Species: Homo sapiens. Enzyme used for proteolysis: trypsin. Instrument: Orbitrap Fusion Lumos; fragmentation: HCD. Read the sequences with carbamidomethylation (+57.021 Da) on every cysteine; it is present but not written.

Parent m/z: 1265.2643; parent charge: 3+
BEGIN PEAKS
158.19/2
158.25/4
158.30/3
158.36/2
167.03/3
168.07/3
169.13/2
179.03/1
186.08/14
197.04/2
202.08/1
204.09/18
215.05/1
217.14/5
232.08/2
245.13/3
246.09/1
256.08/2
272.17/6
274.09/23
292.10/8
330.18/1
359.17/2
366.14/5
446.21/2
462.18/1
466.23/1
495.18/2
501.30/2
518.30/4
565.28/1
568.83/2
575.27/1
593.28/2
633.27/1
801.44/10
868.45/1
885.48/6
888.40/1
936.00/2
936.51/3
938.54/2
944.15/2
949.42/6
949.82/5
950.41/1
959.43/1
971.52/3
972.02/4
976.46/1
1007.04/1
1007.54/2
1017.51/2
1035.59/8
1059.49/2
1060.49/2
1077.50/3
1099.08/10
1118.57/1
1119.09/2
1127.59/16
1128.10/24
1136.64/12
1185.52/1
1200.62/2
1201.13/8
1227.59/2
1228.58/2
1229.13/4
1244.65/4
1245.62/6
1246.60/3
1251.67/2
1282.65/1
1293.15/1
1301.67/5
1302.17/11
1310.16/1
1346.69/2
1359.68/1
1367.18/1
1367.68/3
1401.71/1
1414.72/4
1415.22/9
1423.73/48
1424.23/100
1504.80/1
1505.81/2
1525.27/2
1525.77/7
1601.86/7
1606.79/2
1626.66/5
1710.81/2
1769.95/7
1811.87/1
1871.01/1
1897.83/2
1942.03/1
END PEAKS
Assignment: IMNSFGPSAATPAPPGVDTPPPSRPEKK plus O-linked sugar of composition HexNAc1Hex1NeuAc2 (+947.323 Da), site not determined - 90%
Measured neutral mass: 3792.771 Da
Labelled peaks: {"168.07": "HexNAc-2H2O", "186.08": "HexNAc-H2O", "202.08": "internal NS", "204.09": "HexNAc", "217.14": "a2", "245.13": "b2", "246.09": "internal MN", "274.09": "NeuAc-H2O", "292.10": "NeuAc", "359.17": "b3", "366.14": "HexHexNAc", "446.21": "b4", "466.23": "internal PPGVD", "501.30": "y4", "518.30": "y9 2+", "565.28": "a5", "568.83": "y10 2+", "575.27": "b5-H2O", "593.28": "b5", "633.27": "b6-NH3", "801.44": "y15 2+", "885.48": "y17 2+", "888.40": "b9-NH3", "936.00": "y18 2+", "936.51": "y18 2+ iso1", "938.54": "y8", "959.43": "b10-NH3", "971.52": "y19 2+", "972.02": "y19 2+ iso1", "976.46": "b10", "1007.04": "y20 2+", "1007.54": "y20 2+ iso1", "1035.59": "y9", "1059.49": "b11-H2O", "1060.49": "b11-NH3", "1077.50": "b11", "1099.08": "y22 2+", "1119.09": "y23-NH3 2+", "1127.59": "y23 2+", "1128.10": "y23 2+ iso1", "1136.64": "y10", "1201.13": "y24 2+", "1227.59": "b13-H2O", "1244.65": "y25 2+", "1251.67": "y11", "1293.15": "y26-NH3 2+", "1301.67": "y26 2+", "1302.17": "y26 2+ iso1", "1367.18": "y27 2+", "1367.68": "y27 2+ iso1", "1423.73": "Y0 2+", "1424.23": "Y0 2+ iso1", "1504.80": "y14", "1505.81": "y14 iso1", "1525.27": "Y1 2+", "1601.86": "y15", "1710.81": "b18", "1769.95": "y17", "1811.87": "b19", "1871.01": "y18", "1942.03": "y19"}